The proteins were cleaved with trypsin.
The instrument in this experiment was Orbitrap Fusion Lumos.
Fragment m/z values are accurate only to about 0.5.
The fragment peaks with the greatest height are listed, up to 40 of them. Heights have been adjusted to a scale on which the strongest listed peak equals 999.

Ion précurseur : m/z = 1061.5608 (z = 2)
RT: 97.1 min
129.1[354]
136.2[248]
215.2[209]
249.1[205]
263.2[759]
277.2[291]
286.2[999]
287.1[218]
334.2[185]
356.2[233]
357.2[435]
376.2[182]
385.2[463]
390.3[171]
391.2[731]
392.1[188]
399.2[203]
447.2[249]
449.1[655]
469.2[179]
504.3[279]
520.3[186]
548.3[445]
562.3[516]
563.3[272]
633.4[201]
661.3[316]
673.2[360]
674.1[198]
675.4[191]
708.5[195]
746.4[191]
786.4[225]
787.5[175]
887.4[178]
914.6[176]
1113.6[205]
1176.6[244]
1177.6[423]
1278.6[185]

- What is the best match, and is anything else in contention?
  VDAVYILATPEEIGFIKPM[Oxidation]
Confidence: highly likely, 95%

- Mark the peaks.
  286.2 [b3], 263.2 [y2], 391.2 [y3], 385.2 [b4], 548.3 [b5], 357.2 [a4], 661.3 [b6], 504.3 [y4], 136.2 [imm(Y)], 1176.6 [y10], 215.2 [b2], 633.4 [a6 or y5-H2O], 708.5 [y6], 746.4 [a7], 392.1 [y3 isotope], 520.3 [a5]

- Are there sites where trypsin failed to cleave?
  No.

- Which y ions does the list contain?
  y2, y3, y4, y6 and y10.

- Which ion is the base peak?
  The ion at m/z 286.2 is b3, corresponding to the first 3 residues (VDA), charge 1+.